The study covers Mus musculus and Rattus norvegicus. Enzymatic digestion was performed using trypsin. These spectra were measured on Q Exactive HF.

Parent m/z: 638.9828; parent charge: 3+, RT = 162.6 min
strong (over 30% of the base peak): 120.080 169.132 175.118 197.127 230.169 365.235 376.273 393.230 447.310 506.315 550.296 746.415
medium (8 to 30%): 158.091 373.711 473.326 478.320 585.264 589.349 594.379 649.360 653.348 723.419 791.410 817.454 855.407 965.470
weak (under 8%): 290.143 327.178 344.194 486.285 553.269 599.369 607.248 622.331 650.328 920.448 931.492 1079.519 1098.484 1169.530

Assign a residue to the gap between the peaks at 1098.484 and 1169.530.
The match is alanine (A): gap 71.046, residue mass 71.037.

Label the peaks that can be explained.
175.118  y1 +R
290.143  y2 +D
550.296  y4 +FL
649.360  y5 +V
746.415  y6 +P
373.711  y6(2+)
817.454  y7 +A
931.492  y8 +N
393.230  b1 +(tmt)-Y
506.315  b2 +L
653.348  b3 +M(ox)
855.407  b5 +SD
1098.484  b7 +EN
1169.530  b8 +A
158.091  y1-NH3
589.349  b3-CH4SO
791.410  b5-CH4SO
920.448  b6-CH4SO
365.235  a1
478.320  a2
169.132  int. PV-CO
197.127  int. PV
344.194  int. PVF
120.080  imm F
230.169  whole tag

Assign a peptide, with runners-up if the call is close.
1. (tmt)-YLM(ox)SDENAPVFLDR [0.99]